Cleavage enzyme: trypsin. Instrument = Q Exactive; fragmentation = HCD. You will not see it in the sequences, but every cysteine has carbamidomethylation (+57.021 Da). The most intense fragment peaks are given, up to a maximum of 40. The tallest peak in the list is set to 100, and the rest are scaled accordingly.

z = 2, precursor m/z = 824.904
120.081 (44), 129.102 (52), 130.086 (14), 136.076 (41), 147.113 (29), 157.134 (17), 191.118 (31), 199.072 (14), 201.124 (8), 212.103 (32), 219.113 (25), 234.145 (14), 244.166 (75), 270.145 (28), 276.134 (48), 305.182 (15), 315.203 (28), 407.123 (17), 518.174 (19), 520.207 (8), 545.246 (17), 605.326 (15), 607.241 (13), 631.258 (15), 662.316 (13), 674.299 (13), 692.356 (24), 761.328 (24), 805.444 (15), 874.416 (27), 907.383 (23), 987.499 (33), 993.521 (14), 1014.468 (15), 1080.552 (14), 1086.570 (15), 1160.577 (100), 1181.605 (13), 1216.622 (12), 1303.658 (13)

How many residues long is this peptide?
16 amino acid residues.

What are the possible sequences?
#1 AFGASEVILSGEEDPK [highly likely]

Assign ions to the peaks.
120.081 immonium F | 129.102 y1-H2O | 130.086 y1-NH3 | 147.113 y1 | 191.118 a2 | 201.124 LS internal | 219.113 b2 | 244.166 y2 | 276.134 b3 | 662.316 b7 | 674.299 y6 | 761.328 y7 | 874.416 y8 | 987.499 y9 | 1086.570 y10